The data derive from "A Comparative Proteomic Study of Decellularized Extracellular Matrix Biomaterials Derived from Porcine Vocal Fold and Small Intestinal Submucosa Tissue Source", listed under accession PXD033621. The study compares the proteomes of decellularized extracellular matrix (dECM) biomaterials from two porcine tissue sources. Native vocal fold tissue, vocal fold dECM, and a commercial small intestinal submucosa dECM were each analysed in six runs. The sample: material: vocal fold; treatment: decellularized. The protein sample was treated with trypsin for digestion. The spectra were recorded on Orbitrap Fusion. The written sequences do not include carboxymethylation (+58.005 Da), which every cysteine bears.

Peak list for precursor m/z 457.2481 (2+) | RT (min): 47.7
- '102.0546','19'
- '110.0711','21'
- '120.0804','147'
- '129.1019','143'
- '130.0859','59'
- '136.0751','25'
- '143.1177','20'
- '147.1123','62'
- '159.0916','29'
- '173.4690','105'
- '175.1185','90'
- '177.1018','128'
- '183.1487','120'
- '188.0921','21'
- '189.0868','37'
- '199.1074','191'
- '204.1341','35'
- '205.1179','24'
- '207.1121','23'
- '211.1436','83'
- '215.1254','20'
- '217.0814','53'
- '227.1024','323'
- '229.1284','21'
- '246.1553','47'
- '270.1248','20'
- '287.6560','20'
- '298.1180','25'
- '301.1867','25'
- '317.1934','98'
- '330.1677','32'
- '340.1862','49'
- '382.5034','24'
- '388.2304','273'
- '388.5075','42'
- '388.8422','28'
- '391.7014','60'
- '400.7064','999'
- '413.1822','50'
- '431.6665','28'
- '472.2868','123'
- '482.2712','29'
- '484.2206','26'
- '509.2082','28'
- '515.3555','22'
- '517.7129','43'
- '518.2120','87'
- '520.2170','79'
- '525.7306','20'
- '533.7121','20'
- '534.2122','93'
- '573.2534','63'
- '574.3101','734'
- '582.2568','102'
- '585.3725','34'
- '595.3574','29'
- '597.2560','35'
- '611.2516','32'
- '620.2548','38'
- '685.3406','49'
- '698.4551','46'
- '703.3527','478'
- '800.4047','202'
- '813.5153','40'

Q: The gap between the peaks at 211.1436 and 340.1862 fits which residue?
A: The spacing of 129.0426 matches glutamate (E), whose residue mass is 129.0426.

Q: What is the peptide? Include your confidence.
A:
- LPEWAAAR, 99%

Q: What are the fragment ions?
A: [(102.0546, "E immonium"), (159.0916, "W immonium"), (175.1185, "y1"), (183.1487, "a2"), (199.1074, "int(PE-CO)"), (211.1436, "b2"), (227.1024, "int(PE)"), (229.1284, "y2-NH3"), (246.1553, "y2"), (287.6560, "y5++"), (317.1934, "y3"), (340.1862, "b3"), (388.2304, "y4"), (391.7014, "y7-H2O++"), (400.7064, "y7++"), (413.1822, "int(PEW)"), (484.2206, "int(PEWA)"), (574.3101, "y5"), (685.3406, "y6-H2O"), (703.3527, "y6"), (800.4047, "y7")]

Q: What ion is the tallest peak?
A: The signal at m/z 400.7064 corresponds to y7++, namely the last 7 residues (PEWAAAR), charge 2+.

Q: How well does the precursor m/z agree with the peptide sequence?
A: Calc. m/z 457.2482, error -0.1 ppm.